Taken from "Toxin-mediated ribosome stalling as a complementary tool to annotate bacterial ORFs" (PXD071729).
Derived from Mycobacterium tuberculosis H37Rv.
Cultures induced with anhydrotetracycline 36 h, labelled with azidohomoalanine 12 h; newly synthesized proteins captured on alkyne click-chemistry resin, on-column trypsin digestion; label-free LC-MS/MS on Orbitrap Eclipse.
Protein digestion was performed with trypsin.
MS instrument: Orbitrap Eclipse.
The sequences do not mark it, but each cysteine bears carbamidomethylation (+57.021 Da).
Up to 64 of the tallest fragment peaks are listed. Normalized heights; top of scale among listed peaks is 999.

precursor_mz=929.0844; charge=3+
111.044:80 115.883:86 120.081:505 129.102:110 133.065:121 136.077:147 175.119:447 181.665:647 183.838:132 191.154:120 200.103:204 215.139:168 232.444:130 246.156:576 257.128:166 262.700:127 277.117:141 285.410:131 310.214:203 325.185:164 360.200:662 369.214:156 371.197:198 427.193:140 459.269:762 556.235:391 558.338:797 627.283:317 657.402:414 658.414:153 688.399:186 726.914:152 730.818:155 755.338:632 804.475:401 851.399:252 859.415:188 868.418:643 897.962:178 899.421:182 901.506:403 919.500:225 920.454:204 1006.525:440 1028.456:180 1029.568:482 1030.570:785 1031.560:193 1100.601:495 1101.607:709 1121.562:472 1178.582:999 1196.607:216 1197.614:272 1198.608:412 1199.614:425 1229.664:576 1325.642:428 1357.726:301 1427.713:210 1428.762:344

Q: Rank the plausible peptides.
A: PSGGQEAQICDSETFGDSDFVVVANR
Confidence in the match: 0.99
Alternative assignments: none in contention

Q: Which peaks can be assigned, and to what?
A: 120.08 imm(F), 175.12 y1+, 200.10 internal AQ, 360.20 y3+, 427.19 b5+, 459.27 y4+, 556.24 b6+, 558.34 y5+, 627.28 b7+, 657.40 y6+, 755.34 b8+, 804.48 y7+, 851.40 b9-NH3+, 868.42 b9+, 919.50 y8+, 1006.53 y9+, 1028.46 b10+, 1121.56 y10+, 1178.58 y11+, 1325.64 y12+